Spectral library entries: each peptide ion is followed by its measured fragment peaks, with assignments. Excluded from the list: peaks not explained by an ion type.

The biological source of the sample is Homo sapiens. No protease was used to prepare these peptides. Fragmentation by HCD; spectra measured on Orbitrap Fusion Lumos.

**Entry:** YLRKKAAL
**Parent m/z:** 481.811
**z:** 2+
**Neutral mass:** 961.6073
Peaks
* 132.102=135 (y(1))
* 136.075=193 (immonium Y)
* 143.081=93 (internal-AA)
* 203.139=381 (y(2))
* 249.160=145 (a(2))
* 336.221=153 (b(5)-H2O^2+)
* 345.227=140 (b(5)^2+)
* 371.740=261 (b(6)-H2O^2+)
* 380.744=442 (b(6)^2+)
* 402.267=322 (y(4))
* 416.263=1000 (b(7)^2+)
* 433.255=101 (b(3))
* 472.806=292 (prec-H2O^2+)
* 473.303=334 (prec-NH3^2+)
* 561.351=109 (b(4))
* 689.447=318 (b(5))
* 760.485=419 (b(6))
* 831.523=97 (b(7))
Reliability: fairly high, 95%

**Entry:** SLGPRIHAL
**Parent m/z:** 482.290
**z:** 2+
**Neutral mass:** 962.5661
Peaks
* 110.071=168 (immonium H)
* 132.102=158 (y(1))
* 173.128=908 (a(2))
* 201.123=276 (b(2))
* 203.139=241 (y(2))
* 381.224=779 (b(7)^2+)
* 416.742=441 (b(8)^2+)
* 438.773=90 (y(8)^2+)
* 473.284=609 (prec-H2O^2+)
* 511.298=89 (b(5))
* 596.388=156 (a(6))
* 624.383=242 (b(6))
* 706.437=151 (y(6))
* 733.447=120 (a(7))
* 761.442=484 (b(7))
* 763.457=1000 (y(7))
Reliability: high, 99%

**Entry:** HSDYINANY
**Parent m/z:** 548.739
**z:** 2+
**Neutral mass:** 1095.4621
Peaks
* 110.071=185 (immonium H)
* 136.076=1000 (immonium Y)
* 182.081=656 (y(1))
* 186.087=146 (internal-NA)
* 225.098=126 (b(2))
* 279.097=159 (y(2)-NH3)
* 296.124=124 (y(2))
* 340.125=133 (b(3))
* 475.193=88 (a(4))
* 503.189=774 (b(4))
* 588.277=143 (a(5))
* 616.273=486 (b(5))
* 730.316=610 (b(6))
* 801.353=293 (b(7))
* 915.395=151 (b(8))
Reliability: high, 99%

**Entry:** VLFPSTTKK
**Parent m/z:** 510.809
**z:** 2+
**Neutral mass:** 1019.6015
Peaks
* 120.081=191 (immonium F)
* 129.102=184 (y(1)-H2O)
* 185.165=486 (a(2))
* 213.160=522 (b(2))
* 331.198=177 (y(6)^2+)
* 360.228=35 (b(3))
* 395.728=33 (y(7)-H2O^2+)
* 404.732=388 (y(7)^2+)
* 461.275=38 (y(8)^2+)
* 515.283=68 (internal-PSTTK)
* 564.337=105 (y(5))
* 643.379=36 (y(6)-H2O)
* 661.388=1000 (y(6))
* 790.444=54 (y(7)-H2O)
* 808.457=707 (y(7))
* 921.544=87 (y(8))
Reliability: high, 99%